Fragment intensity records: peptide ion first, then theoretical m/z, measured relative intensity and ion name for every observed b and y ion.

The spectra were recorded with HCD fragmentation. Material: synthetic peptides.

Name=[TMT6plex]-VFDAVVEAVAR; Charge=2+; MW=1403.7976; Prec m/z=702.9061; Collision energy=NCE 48
> (175.119,100.00) (y1)
> (246.156,18.99) (y2)
> (329.239,47.00) (b1)
> (345.224,9.00) (y3)
> (416.262,46.00) (y4)
> (476.307,9.00) (b2)
> (545.304,5.00) (y5)
> (591.334,66.99) (b3)
> (644.373,5.00) (y6)
> (662.371,58.98) (b4)
> (743.441,4.00) (y7)
> (761.440,52.00) (b5)
> (814.478,28.00) (y8)
> (860.508,13.00) (b6)
> (929.505,4.00) (y9)
> (989.551,8.00) (b7)
> (1060.588,2.00) (b8)
> (1076.573,6.00) (y10)

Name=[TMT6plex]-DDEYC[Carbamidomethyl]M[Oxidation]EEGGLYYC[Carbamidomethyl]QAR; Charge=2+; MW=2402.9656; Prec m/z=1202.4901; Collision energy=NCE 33
> (175.119,27.00) (y1)
> (246.156,8.00) (y2)
> (345.197,45.00) (b1)
> (374.215,10.00) (y3)
> (460.224,100.00) (b2)
> (534.245,18.99) (y4)
> (589.267,54.98) (b3)
> (697.309,18.01) (y5)
> (752.330,32.01) (b4)
> (860.372,16.00) (y6)
> (912.361,24.00) (b5)
> (973.456,6.00) (y7)
> (1030.477,8.00) (y8)
> (1059.396,4.00) (b6)
> (1087.499,37.01) (y9)
> (1188.439,5.00) (b7)
> (1216.542,17.00) (y10)
> (1317.481,7.00) (b8)
> (1345.584,8.00) (y11)
> (1374.503,2.00) (b9)
> (1431.524,3.00) (b10)
> (1492.620,2.00) (y12)
> (1544.608,2.00) (b11)
> (1652.650,1.00) (y13)
> (1707.672,1.00) (b12)

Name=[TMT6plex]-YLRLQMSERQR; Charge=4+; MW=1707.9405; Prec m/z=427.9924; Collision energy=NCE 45
> (175.119,70.02) (y1)
> (230.143,18.99) (y3^2+)
> (294.664,4.00) (y4^2+)
> (303.178,39.99) (y2)
> (331.713,72.02) (b3^2+)
> (338.180,8.00) (y5^2+)
> (388.255,12.00) (b4^2+)
> (393.234,100.00) (b1)
> (401.884,1.00) (y9^3+)
> (403.701,13.00) (y6^2+)
> (439.579,5.00) (y10^3+)
> (452.284,36.01) (b5^2+)
> (459.279,3.00) (y3)
> (467.730,11.00) (y7^2+)
> (469.597,1.00) (b9^3+)
> (506.318,33.01) (b2)
> (517.805,4.00) (b6^2+)
> (524.272,14.00) (y8^2+)
> (561.321,4.00) (b7^2+)
> (588.321,1.00) (y4)
> (625.842,4.00) (b8^2+)
> (675.353,3.00) (y5)
> (775.503,3.00) (b4)

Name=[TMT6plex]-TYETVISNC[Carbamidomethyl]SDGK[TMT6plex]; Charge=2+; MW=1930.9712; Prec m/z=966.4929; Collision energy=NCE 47
> (331.218,100.00) (b1)
> (376.276,23.00) (y1)
> (433.297,75.98) (y2)
> (494.281,39.99) (b2)
> (548.324,6.00) (y3)
> (623.324,91.99) (b3)
> (635.356,8.00) (y4)
> (724.371,64.99) (b4)
> (823.440,16.00) (b5)
> (909.430,3.00) (y6)
> (936.524,5.00) (b6)
> (996.462,3.00) (y7)

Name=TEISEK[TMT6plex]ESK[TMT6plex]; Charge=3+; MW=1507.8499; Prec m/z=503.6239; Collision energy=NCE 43
> (231.098,73.00) (b2)
> (376.276,33.01) (y1)
> (463.308,37.99) (y2)
> (475.308,30.00) (y4^2+)
> (539.829,20.00) (y5^2+)
> (583.345,100.00) (y6^2+)
> (592.350,31.01) (y3)
> (639.887,39.99) (y7^2+)
> (704.408,5.00) (y8^2+)

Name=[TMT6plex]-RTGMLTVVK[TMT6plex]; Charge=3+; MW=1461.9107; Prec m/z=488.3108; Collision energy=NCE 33
> (193.639,2.00) (b1^2+)
> (238.176,3.00) (y2^2+)
> (272.674,2.00) (b3^2+)
> (338.194,12.00) (b4^2+)
> (376.276,58.01) (y1)
> (394.736,15.00) (b5^2+)
> (445.260,40.99) (b6^2+)
> (475.344,100.00) (y2)
> (494.794,32.01) (b7^2+)
> (544.328,18.99) (b8^2+)
> (574.413,36.01) (y3)
> (675.460,25.00) (y4)
> (788.465,4.00) (b5)
> (788.544,3.00) (y5)
> (889.513,11.00) (b6)
> (988.581,7.00) (b7)
> (1087.650,4.00) (b8)